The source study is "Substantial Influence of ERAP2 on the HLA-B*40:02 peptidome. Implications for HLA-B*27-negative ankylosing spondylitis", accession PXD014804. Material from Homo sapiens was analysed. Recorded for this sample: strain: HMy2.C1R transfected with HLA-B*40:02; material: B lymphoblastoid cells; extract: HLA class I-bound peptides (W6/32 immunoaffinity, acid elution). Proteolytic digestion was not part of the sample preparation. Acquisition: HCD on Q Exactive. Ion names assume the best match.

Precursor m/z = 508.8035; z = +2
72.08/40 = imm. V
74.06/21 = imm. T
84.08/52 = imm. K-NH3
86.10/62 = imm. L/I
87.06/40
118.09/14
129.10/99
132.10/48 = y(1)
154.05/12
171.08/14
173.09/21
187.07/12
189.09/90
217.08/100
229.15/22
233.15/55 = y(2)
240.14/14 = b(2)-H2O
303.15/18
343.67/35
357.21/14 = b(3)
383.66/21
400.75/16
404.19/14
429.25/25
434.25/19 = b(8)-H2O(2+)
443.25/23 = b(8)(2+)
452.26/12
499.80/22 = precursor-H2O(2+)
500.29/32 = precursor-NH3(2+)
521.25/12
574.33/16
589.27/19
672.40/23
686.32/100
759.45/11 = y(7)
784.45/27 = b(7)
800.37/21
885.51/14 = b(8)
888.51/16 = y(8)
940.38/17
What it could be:
1. KEVKEVATL [very strong, 99%]
Calculated monoisotopic mass: 1015.5914 Da | Intensity explained: 38% | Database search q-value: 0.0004 | Protein: T-lymphocyte activation antigen CD80 (CD80, P33681) | Residues: 40-48